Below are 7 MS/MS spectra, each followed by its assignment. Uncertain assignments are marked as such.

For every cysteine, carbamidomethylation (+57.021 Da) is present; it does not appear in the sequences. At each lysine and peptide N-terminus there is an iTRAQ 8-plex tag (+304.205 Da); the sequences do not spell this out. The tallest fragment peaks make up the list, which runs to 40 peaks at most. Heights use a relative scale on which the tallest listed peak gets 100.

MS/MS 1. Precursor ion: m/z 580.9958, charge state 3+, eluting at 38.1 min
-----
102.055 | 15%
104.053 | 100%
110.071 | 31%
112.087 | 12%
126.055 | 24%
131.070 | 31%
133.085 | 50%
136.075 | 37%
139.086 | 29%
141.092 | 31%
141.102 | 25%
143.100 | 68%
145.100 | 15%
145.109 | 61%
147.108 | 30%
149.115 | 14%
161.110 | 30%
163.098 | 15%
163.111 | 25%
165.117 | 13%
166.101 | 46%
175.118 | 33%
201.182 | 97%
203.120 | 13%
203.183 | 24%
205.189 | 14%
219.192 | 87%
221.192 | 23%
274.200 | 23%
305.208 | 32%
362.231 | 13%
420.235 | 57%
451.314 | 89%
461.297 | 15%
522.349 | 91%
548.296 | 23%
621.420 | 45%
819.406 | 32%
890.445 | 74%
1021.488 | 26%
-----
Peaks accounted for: 451.314 -> y1 +K; 522.349 -> y2 +A; 621.420 -> y3 +V; 420.235 -> b1 +N(+0.98); 548.296 -> b3 +AG; 819.406 -> b6 +VDG; 890.445 -> b7 +A; 1021.488 -> b8 +M; 104.053 -> imm(M); 305.208 -> tag ion
Candidate peptides:
#1 N(+0.98)AGVDGAMVVAK: firm
Theoretical neutral mass: 1739.9701 Da
Error: -2.6 ppm
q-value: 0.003
Measured neutral mass: 1739.966 Da

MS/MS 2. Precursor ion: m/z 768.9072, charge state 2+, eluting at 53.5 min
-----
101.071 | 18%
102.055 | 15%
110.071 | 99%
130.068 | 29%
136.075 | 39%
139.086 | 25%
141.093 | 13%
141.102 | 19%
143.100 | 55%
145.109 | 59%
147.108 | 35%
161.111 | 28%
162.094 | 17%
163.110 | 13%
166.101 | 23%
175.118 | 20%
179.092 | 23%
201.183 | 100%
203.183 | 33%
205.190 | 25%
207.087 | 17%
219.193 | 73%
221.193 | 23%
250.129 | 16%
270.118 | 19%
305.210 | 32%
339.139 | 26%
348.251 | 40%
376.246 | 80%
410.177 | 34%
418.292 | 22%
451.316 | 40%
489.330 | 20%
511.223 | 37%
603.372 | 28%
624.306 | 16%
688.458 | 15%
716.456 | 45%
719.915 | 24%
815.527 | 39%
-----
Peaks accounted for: 270.118 -> y2 +HN; 376.246 -> b1 +A; 489.330 -> b2 +L; 603.372 -> b4 +GG; 716.456 -> b5 +I; 815.527 -> b6 +V; 339.139 -> y3-H3PO4; 410.177 -> y4-H3PO4; 511.223 -> y5-H3PO4; 624.306 -> y6-H3PO4; 348.251 -> a1; 688.458 -> a5; 719.915 -> precursor-H3PO4^2; 110.071 -> imm(H); 305.210 -> tag ion
Candidate peptides:
#1 ALGGIVLTAS(+79.97)HN: good
Theoretical neutral mass: 1535.8016 Da
Error: -1.1 ppm
From protein: Phosphoglucomutase 1 (Pgm1, Q9VUY9)
Location: 107-118
Measured neutral mass: 1535.800 Da

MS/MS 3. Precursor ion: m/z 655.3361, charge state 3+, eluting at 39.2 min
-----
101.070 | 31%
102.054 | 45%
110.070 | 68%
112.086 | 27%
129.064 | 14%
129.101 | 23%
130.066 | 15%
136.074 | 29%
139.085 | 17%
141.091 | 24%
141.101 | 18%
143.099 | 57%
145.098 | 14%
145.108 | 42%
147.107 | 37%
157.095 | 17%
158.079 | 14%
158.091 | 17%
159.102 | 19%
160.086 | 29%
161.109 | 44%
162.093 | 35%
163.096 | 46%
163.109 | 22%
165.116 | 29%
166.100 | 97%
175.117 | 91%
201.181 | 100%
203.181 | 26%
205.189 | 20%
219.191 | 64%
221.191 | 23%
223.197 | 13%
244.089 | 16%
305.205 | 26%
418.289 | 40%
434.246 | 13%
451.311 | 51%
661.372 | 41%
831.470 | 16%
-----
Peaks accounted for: no assignments
Candidate peptides: unidentified
Measured neutral mass: 1962.986 Da

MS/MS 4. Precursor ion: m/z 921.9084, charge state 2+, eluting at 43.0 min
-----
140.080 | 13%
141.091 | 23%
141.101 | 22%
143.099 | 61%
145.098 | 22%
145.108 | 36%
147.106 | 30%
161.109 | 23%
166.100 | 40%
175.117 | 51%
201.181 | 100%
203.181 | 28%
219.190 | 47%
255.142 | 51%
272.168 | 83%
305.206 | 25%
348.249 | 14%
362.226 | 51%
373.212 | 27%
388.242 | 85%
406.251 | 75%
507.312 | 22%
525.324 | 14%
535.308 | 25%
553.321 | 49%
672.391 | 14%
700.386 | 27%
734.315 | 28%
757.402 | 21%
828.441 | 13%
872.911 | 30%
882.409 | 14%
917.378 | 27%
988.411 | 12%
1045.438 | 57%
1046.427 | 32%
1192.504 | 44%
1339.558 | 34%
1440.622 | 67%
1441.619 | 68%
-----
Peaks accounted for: 175.117 -> y1 +R; 272.168 -> y2 +P; 373.212 -> y3 +T; 734.315 -> y6 +NSC; 406.251 -> b1 +T; 553.321 -> b2 +F; 700.386 -> b3 +F; 757.402 -> b4 +G; 828.441 -> b5 +A; 255.142 -> y2-NH3; 917.378 -> y9-H3PO4; 988.411 -> y10-H3PO4; 1045.438 -> y11-H3PO4; 1192.504 -> y12-H3PO4; 1339.558 -> y13-H3PO4; 535.308 -> b2-H2O; 525.324 -> a2; 672.391 -> a3; 872.911 -> precursor-H3PO4^2; 305.206 -> tag ion
Candidate peptides:
#1 TFFGAGGS(+79.97)NSCTPR: good
#2 TFFGAGGSNS(+79.97)CTPR: speculative
The peaks do not settle the modification site.
Theoretical neutral mass: 1841.8075 Da
Error: -2.8 ppm
Measured neutral mass: 1841.802 Da

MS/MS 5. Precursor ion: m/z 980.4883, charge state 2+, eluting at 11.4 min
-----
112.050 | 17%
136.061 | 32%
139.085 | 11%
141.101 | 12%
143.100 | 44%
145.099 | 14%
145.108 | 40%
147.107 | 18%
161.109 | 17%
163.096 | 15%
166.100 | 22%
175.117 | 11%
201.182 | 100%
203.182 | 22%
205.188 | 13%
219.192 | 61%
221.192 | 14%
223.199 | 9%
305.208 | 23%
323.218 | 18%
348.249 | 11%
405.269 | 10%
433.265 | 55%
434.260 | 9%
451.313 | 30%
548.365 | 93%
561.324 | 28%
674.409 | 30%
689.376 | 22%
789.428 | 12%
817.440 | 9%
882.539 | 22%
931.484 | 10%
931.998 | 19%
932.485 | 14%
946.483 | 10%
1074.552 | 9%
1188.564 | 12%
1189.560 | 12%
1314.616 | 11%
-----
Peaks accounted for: 451.313 -> y1 +K; 548.365 -> y2 +P; 433.265 -> b1 +Q; 561.324 -> b2 +Q; 689.376 -> b3 +Q; 817.440 -> b4 +Q; 1188.564 -> b7 +QQN(+0.98); 674.409 -> y4-H3PO4; 789.428 -> y5-H3PO4; 1314.616 -> b9-H3PO4; 405.269 -> a1; 931.484 -> precursor-H3PO4^2; 305.208 -> tag ion; 1189.560 -> b7+i
Candidate peptides:
#1 QQQQQQN(+0.98)GS(+79.97)PK: fair
#2 QQQQQ(+0.98)QNGS(+79.97)PK: speculative
From protein: Aluminum tubes, isoform G (alt, Q960Y8)
Location: 246-256
Measured neutral mass: 1958.962 Da

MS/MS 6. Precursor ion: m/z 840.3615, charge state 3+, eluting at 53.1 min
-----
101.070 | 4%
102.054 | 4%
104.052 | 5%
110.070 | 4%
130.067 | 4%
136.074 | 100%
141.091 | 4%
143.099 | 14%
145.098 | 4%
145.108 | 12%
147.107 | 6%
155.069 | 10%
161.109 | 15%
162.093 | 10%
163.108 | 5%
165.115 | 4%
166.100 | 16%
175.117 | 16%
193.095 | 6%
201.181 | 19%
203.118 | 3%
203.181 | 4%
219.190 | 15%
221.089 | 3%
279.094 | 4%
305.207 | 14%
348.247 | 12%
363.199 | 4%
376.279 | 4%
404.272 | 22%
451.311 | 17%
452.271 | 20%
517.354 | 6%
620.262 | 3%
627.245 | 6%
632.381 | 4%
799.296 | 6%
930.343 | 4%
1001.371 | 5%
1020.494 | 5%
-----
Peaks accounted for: 175.117 -> y1 +R; 627.245 -> y4 +EYC; 799.296 -> y6 +GD; 930.343 -> y7 +M; 1001.371 -> y8 +A; 404.272 -> b1 +V; 517.354 -> b2 +L; 632.381 -> b3 +N(+0.98); 1020.494 -> b7; 376.279 -> a1; 102.054 -> imm(E); 104.052 -> imm(M); 136.074 -> imm(Y); 305.207 -> tag ion
Candidate peptides:
#1 VLN(+0.98)GSEDYGYDAMGDEYCR: good
Theoretical neutral mass: 2518.0571 Da
Error: +2.2 ppm
From protein: 60 kDa heat shock protein homolog 1, mitochondrial (Hsp60B, Q9VPS5)
Location: 489-507
Measured neutral mass: 2518.063 Da

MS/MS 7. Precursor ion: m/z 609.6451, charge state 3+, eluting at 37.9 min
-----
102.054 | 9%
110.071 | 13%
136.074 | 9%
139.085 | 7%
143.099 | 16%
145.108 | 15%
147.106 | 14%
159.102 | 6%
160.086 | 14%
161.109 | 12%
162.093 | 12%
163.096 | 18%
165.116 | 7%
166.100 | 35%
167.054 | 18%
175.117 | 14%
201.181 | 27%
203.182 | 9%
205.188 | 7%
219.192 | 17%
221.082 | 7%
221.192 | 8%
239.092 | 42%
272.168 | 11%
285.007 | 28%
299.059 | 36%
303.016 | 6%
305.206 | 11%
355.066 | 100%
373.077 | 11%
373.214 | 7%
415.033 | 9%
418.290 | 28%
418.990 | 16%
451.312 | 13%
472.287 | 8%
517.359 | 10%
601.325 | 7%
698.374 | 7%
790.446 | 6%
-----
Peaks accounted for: 175.117 -> y1 +R; 272.168 -> y2 +P; 373.214 -> y3 +T; 472.287 -> y4 +V; 601.325 -> y5 +E; 698.374 -> y6 +P; 418.290 -> b1 +L; 517.359 -> b2 +V; 102.054 -> imm(E); 305.206 -> tag ion
Candidate peptides:
#1 LVNSAATS(+79.97)PEVTPR via the M+1 peak: tentative
#2 LVNS(+79.97)AATSPEVTPR via the M+1 peak: speculative
#3 LVNSAAT(+79.97)SPEVTPR via the M+1 peak: speculative
#4 LVN(+0.98)S(+79.97)AATSPEVTPR: speculative
Measured neutral mass: 1825.913 Da (M+1 peak)

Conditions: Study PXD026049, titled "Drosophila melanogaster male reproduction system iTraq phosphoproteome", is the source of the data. Source species: Drosophila melanogaster. Conditions of this sample: material: male reproductive system (testis, accessory gland, ejaculatory duct, ejaculatory bulb); extract: TiO2 phosphopeptide enrichment; mixed conditions: Wolbachia wMel-infected and uninfected males, 3 replicates each. Peptides were produced with trypsin as the protease. Fragmentation: HCD; instrument: Q Exactive HF.